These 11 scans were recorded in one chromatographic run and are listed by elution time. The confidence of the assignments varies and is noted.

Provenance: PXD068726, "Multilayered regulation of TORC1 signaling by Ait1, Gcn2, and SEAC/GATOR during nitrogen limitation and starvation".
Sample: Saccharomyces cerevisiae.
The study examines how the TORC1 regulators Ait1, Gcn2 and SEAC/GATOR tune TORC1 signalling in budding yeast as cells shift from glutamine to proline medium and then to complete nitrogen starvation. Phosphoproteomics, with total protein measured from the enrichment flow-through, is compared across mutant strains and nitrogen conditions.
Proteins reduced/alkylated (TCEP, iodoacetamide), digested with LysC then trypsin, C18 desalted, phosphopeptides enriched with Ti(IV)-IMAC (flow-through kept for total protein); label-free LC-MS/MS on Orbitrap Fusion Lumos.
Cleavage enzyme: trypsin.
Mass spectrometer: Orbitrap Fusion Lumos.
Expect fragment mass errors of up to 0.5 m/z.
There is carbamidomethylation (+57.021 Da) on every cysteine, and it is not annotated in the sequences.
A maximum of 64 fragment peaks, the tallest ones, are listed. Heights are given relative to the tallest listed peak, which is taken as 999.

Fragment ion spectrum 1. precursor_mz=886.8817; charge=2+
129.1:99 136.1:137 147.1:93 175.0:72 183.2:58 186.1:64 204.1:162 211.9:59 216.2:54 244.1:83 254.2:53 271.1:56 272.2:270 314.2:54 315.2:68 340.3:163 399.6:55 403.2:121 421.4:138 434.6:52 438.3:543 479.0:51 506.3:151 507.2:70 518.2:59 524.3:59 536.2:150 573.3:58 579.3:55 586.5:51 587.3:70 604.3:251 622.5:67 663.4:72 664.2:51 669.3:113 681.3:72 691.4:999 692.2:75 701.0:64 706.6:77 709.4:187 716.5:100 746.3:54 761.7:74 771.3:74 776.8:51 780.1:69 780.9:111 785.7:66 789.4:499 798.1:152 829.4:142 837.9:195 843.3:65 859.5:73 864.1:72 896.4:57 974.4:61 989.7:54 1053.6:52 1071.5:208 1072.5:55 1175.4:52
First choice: NRS(ph)PS(ph)PPPVYDAQGK - 99%
Monoisotopic mass: 1771.7332 Da; Order not fixed by the main ion series: N1-R2, P4-S5, P8-V9, Y10-D11, A12-Q13
Peaks accounted for: {"y1-18": 129.1, "imm Y": 136.1, "y1": 147.1, "y2-18": 186.1, "y2": 204.1, "b2-17": 254.2, "b2": 271.1, "y3-18": 314.2, "y3-17": 315.2, "b3-98": 340.3, "y4": 403.2, "b3": 438.3, "y10^2": 536.2, "b10-98^2": 579.3, "b5-98": 604.3, "y6": 681.3, "a6": 771.3, "y14-98^2": 780.9, "prec-98^2": 837.9, "y8-18": 859.5, "b7": 896.4, "y9": 974.4, "y10-18": 1053.6, "y10": 1071.5, "y10 iso1": 1072.5}

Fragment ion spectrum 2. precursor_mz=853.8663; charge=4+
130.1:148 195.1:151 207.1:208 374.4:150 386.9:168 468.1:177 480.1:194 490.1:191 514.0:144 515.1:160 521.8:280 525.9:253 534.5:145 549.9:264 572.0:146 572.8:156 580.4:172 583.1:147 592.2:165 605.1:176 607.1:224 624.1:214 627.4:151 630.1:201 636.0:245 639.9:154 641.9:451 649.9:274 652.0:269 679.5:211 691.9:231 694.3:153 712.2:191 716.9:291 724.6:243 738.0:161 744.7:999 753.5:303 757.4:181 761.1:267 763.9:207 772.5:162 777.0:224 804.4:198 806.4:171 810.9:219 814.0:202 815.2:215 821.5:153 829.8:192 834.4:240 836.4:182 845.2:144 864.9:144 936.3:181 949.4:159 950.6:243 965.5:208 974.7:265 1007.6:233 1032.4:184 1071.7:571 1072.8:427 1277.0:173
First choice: KQQHRPVPATSAGEPTDET(ph)EPES(ph)DTEVETS - 15%; else KQQHRPVPATSAGEPTDET(ph)EPESDT(ph)EVETS - 15%; else KQQHRPVPATSAGEPTDETEPES(ph)DT(ph)EVETS - 10%; else KQQHRPVPATSAGEPT(ph)DETEPES(ph)DTEVETS - 5%
The fragments leave the site open.
Peaks accounted for (first sequence): {"y2": 207.1, "b9^2": 521.8, "b14^2": 744.7, "b6-18": 757.4, "prec-98^4": 829.8, "b25^3": 950.6, "b18^2": 965.5, "b20-98^2": 1071.7}

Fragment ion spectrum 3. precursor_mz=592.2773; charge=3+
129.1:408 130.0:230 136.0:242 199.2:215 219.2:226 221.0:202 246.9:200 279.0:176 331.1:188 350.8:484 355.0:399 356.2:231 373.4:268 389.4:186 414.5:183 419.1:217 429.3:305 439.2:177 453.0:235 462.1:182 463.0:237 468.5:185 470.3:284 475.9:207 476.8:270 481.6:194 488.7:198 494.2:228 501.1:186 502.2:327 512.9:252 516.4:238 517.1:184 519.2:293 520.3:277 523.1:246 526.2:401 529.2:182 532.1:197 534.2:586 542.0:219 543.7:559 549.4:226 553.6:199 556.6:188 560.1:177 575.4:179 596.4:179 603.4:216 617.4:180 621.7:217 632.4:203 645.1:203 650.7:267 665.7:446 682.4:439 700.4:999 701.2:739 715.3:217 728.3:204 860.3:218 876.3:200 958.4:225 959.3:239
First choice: RSSS(ph)FTETVPTEPTR - 70%; else RSSSFT(ph)ETVPTEPTR - 20%
The fragments leave the site open.
Peaks accounted for (first sequence): {"a1": 129.1, "b3": 331.1, "y6^2": 350.8, "y3-17": 356.2, "b7-98^2": 389.4, "b7-18^2": 429.3, "b8^2": 488.7, "y4": 502.2, "y5": 603.4, "b5": 645.1, "y6": 700.4, "b6-18": 728.3}

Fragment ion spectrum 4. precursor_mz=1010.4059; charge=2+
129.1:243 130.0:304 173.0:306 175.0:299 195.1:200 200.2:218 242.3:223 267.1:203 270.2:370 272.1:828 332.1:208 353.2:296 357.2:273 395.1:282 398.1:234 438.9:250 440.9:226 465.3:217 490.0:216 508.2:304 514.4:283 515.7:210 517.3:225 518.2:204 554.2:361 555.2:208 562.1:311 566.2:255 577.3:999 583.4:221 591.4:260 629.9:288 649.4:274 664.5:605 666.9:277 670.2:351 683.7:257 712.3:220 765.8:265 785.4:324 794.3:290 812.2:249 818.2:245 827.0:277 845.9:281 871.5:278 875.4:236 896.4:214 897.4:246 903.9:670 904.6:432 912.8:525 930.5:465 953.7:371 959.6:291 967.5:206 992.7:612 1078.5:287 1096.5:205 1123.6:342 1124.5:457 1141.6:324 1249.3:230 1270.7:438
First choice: S(ph)LSSQS(ph)FDNETSPAHPR - 50%; else SLS(ph)SQS(ph)FDNETSPAHPR - 25%; else SLSS(ph)QS(ph)FDNETSPAHPR - 20%
The fragments leave the site open.
Peaks accounted for (first sequence): {"y1": 175.0, "b3-98": 270.2, "y2": 272.1, "b4-98": 357.2, "y10^2": 562.1, "b5-17": 566.2, "y5": 577.3, "b5": 583.4, "y6": 664.5, "y14^2": 827.0, "b7": 897.4, "y10": 1123.6, "y11": 1270.7}

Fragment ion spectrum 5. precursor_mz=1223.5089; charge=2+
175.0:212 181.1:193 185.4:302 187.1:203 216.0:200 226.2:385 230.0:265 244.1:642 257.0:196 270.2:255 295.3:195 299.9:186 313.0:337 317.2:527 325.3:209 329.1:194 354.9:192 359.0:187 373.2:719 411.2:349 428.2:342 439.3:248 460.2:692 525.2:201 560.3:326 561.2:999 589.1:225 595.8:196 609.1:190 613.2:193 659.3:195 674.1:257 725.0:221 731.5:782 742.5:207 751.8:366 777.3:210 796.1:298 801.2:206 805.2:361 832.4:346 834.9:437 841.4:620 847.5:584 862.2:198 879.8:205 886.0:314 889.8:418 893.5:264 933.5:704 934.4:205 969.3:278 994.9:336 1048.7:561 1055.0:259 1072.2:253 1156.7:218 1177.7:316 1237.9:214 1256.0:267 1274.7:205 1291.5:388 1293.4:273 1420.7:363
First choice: NESNDAEVS(ph)ENEDTTGLTSPTR - 50%; else NES(ph)NDAEVSENEDTTGLTSPTR - 45%
The fragments leave the site open.
Peaks accounted for (first sequence): {"y1": 175.0, "a2": 216.0, "b2-18": 226.2, "b2": 244.1, "b3-18": 313.0, "y3": 373.2, "b4-17": 428.2, "y4": 460.2, "b5": 560.3, "y5": 561.2, "b6-18": 613.2, "y7": 731.5, "y8": 832.4, "b8-18": 841.4, "y9": 933.5, "y9 iso1": 934.4, "y10": 1048.7, "y11": 1177.7, "y12": 1291.5, "y13": 1420.7}

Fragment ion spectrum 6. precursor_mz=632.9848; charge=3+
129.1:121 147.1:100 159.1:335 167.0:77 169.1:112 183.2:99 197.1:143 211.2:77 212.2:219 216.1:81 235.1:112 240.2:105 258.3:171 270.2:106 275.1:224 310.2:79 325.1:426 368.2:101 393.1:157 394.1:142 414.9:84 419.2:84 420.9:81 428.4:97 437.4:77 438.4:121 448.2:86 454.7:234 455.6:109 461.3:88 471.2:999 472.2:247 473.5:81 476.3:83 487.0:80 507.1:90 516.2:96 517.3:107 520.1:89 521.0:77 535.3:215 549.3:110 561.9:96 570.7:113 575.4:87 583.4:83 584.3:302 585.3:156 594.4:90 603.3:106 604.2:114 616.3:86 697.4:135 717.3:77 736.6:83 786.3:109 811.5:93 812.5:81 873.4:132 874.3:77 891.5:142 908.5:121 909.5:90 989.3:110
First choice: SAEPHVNSS(ph)PNLIPVQK - 50%; else SAEPHVNS(ph)SPNLIPVQK - 45%
The fragments leave the site open.
Peaks accounted for (first sequence): {"y1": 147.1, "b2": 159.1, "y2": 275.1, "b7^2": 368.2, "y8^2": 454.7, "y4": 471.2, "y4 iso1": 472.2, "y5": 584.3, "y5 iso1": 585.3, "y16^3 or b6-17": 604.2, "y6": 697.4, "b7-18": 717.3, "y7": 811.5, "y8": 908.5, "y8 iso1": 909.5, "b9": 989.3}

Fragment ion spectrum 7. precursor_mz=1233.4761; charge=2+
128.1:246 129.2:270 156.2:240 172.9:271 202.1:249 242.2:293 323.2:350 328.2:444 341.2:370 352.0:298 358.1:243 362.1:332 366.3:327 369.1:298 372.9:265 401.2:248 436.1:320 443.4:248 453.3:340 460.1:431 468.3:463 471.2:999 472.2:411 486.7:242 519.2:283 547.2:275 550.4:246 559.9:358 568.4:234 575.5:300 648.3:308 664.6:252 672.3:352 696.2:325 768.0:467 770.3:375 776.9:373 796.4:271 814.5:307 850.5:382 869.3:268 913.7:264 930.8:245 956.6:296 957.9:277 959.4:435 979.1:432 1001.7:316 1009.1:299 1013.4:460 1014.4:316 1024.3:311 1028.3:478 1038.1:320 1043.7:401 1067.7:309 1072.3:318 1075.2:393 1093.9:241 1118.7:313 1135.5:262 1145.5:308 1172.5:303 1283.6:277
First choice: DNKLPLSNENDS(ph)S(ph)DEEENEK - 55%; else DNKLPLS(ph)NENDS(ph)SDEEENEK - 25%; else DNKLPLS(ph)NENDSS(ph)DEEENEK - 5%
The fragments leave the site open.
Peaks accounted for (first sequence): {"b3": 358.1, "y3-17": 372.9, "y4": 519.2, "b7": 768.0, "y6": 776.9, "y18^2": 1118.7}

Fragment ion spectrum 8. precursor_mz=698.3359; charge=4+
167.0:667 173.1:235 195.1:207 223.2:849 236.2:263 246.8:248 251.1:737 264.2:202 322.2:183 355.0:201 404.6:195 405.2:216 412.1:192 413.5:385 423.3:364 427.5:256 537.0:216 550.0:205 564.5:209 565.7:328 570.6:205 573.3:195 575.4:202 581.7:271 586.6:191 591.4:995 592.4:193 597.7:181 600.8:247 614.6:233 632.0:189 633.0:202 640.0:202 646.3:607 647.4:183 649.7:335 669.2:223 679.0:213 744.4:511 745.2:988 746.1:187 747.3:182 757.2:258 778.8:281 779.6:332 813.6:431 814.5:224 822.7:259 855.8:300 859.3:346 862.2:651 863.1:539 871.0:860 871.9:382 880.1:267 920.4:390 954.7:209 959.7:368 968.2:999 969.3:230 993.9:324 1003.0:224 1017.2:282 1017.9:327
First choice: HIATPAPS(ph)PPSS(ph)PQLMHLGEGPRPR - 85%; else HIATPAPS(ph)PPS(ph)SPQLMHLGEGPRPR - 5%
The fragments leave the site open.
Monoisotopic mass: 2789.2874 Da; Order not fixed by the main ion series: H1-I2, P5-A6, P7-S8, P10-S12, P13-R25
Peaks accounted for (first sequence): {"a2": 223.2, "b2": 251.1, "b3": 322.2, "b4-18": 405.2, "b4": 423.3, "y5-18": 564.5, "b6-18": 573.3, "y10^2 or y15-18^3": 575.4, "b6": 591.4, "b6 iso1": 592.4, "y17^3": 646.3, "y13^2": 744.4, "y15-98^2": 822.7, "y16^2": 920.4, "y18-98^2 or b18-18^2": 1003.0}

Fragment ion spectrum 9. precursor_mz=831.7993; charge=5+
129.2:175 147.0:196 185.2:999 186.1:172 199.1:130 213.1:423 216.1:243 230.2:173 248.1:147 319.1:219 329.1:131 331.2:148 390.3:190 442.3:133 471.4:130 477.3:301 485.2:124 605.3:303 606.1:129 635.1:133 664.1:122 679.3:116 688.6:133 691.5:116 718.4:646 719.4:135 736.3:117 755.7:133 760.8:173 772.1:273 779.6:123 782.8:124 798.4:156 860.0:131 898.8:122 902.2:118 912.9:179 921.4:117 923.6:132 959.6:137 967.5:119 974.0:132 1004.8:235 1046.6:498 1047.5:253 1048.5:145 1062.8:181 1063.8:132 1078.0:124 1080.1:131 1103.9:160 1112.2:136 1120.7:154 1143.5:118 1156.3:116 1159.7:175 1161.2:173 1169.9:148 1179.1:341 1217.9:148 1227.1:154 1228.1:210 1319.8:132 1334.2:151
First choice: VISQDTQPHQQKSPSHDNEAGSVDNS(ph)EISQLLQSAATK - 45%; else VISQDTQPHQQKS(ph)PSHDNEAGSVDNSEISQLLQSAATK - 25%; else VISQDTQPHQQKSPSHDNEAGS(ph)VDNSEISQLLQSAATK - 10%; else VISQDTQPHQQKSPS(ph)HDNEAGSVDNSEISQLLQSAATK - 5%
The fragments leave the site open.
Peaks accounted for (first sequence): {"y1": 147.0, "a2": 185.2, "b2": 213.1, "y2": 248.1, "y3": 319.1, "y4": 390.3, "y5": 477.3, "y6": 605.3, "y6 iso1": 606.1, "y13-98^2": 679.3, "y7": 718.4, "y7 iso1": 719.4, "y9": 959.6, "y10": 1046.6, "y10 iso1": 1047.5, "b21^2": 1143.5, "y11": 1159.7, "y22^2": 1179.1, "b23-18^2 or b33^3": 1227.1, "y26-98^2": 1334.2}

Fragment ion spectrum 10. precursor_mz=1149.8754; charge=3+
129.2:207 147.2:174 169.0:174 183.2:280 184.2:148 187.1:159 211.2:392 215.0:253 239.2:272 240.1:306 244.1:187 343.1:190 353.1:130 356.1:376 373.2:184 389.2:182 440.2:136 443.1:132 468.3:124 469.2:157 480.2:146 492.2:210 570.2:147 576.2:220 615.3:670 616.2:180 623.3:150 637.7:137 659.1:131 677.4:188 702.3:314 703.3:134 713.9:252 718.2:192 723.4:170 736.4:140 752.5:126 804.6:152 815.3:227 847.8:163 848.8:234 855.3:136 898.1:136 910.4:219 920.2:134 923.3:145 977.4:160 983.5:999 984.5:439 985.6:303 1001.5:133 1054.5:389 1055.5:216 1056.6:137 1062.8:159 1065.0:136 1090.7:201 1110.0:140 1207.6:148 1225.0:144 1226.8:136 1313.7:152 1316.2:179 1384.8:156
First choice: DVQKPS(ph)DGPSATASENEQAAASTAAPALSPEEIK - 40%; else DVQKPSDGPS(ph)ATASENEQAAASTAAPALSPEEIK - 20%; else DVQKPSDGPSATAS(ph)ENEQAAASTAAPALSPEEIK - 15%; else DVQKPSDGPSAT(ph)ASENEQAAASTAAPALSPEEIK - 15%
The fragments leave the site open.
Peaks accounted for (first sequence): {"y1": 147.2, "a2": 187.1, "b2": 215.0, "b3": 343.1, "y3": 389.2, "y9^2": 492.2, "y5": 615.3, "y5 iso1": 616.2, "y6": 702.3, "y6 iso1": 703.3, "b6-17": 718.2, "y7": 815.3, "b17-98^2": 848.8, "y9": 983.5, "y9 iso1": 984.5, "y10": 1054.5, "y10 iso1": 1055.5, "y13": 1313.7}

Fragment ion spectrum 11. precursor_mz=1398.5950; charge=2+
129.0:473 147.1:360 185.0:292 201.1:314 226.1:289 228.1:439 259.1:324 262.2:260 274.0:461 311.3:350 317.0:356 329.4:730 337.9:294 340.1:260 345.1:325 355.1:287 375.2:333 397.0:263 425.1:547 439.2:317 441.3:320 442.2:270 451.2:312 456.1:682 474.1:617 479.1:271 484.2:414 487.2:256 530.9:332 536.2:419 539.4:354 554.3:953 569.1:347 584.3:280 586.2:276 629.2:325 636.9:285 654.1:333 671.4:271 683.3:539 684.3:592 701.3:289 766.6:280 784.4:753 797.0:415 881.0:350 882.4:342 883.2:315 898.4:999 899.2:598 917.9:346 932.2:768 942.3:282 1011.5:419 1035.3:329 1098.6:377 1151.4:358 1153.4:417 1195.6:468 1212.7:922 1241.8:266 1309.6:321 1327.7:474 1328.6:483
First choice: GGITTGDIS(ph)EEETVDNSINTEEYDK - 50%; else GGITT(ph)GDISEEETVDNSINTEEYDK - 25%; else GGIT(ph)TGDISEEETVDNSINTEEYDK - 15%; else GGITTGDISEEET(ph)VDNSINTEEYDK - 5%
The fragments leave the site open.
Peaks accounted for (first sequence): {"y1": 147.1, "b3": 228.1, "y2": 262.2, "y3": 425.1, "b6": 487.2, "y4": 554.3, "b7-18": 584.3, "y5": 683.3, "y6 or b9-98": 784.4, "b9": 882.4, "y7": 898.4, "y7 iso1": 899.2, "y8 or b10": 1011.5, "y9": 1098.6, "y10": 1212.7, "y11": 1327.7, "y11 iso1": 1328.6}